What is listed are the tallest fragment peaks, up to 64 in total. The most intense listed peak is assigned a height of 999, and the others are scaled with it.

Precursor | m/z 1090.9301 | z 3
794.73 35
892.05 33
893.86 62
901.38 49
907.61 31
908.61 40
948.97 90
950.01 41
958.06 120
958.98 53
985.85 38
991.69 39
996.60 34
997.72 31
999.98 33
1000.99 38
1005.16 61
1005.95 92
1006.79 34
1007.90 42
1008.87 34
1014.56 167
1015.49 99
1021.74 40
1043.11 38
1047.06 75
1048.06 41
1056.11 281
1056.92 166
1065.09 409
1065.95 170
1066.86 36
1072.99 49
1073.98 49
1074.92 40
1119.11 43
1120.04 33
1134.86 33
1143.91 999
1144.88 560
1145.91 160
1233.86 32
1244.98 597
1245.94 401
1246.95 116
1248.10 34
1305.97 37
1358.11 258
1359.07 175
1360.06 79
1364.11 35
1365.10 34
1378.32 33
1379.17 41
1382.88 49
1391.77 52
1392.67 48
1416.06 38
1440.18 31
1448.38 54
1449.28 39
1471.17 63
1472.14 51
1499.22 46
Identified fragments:
1143.91 y11
1244.98 y12
1358.11 y13
1471.17 y14
794.73 b8
893.86 b9
901.38 b17++
1305.97 b13-NH3
948.97 b18-H2O++
1144.88 y11 M+1
1245.94 y12 M+1
1359.07 y13 M+1
1472.14 y14 M+1
Plausible peptides:
1. LADAKPVVVQTSLTDDFLLTPDALSAVLTEK (prob. 90%)
Modified residues: none | Chemical formula: C147H244N34O49 | Calculated mass: 3269.7646 Da | Precursor mass error: +1.2 ppm | Bond coverage: 6 of 30 | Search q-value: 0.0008 | Neutral mass: 3269.768 Da | Residues whose order the peaks leave open: L1-V8, Q10-F17, P21-K31

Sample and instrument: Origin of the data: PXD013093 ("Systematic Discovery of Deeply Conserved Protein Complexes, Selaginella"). Sample source (organism): Selaginella moellendorffii. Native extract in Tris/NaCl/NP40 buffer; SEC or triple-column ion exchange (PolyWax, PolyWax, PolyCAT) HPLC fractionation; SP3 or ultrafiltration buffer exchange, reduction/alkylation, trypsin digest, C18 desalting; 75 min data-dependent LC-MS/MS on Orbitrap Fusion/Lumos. The sample: run type: fraction series; material: green tissue; extract: native protein extract, size exclusion chromatography; fraction: SEC fraction 23. Cleavage enzyme: trypsin. Run on Orbitrap Fusion Lumos. The fragment scans are low resolution (about ±0.5 m/z).